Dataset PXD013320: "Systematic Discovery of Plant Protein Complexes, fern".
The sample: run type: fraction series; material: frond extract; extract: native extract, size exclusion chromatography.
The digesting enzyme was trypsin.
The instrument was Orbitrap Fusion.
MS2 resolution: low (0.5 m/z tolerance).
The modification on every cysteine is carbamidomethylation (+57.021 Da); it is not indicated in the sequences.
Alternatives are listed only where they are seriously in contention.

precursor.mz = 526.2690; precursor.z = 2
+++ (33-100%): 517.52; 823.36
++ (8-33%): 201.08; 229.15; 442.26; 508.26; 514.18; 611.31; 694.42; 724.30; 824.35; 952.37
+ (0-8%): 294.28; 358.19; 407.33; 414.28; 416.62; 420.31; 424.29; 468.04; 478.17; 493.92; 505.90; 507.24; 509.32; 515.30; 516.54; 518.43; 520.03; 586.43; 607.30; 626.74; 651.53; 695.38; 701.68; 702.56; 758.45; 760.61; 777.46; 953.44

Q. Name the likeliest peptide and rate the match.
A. VEESEAIFK, probability 99%

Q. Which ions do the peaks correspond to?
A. 823.36 y_7 | 517.52 parent-H2O^2 | 824.35 y_7 iso1 | 229.15 b_2 | 694.42 y_6 | 201.08 a_2 | 952.37 y_8 | 294.28 y_2 | 695.38 y_6 iso1 | 358.19 b_3 | 953.44 y_8 iso1 | 758.45 b_7 | 607.30 y_5 | 407.33 y_3

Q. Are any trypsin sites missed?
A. No.

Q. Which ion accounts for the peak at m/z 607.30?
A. m/z 607.30 represents y_5, namely the last 5 residues (EAIFK), charge 1+.

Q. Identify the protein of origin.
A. Sucrose-phosphatase (KP509_13G044300, A0A8T2TF24), residues 304 to 312.

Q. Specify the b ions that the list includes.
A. b2, b3 and b7.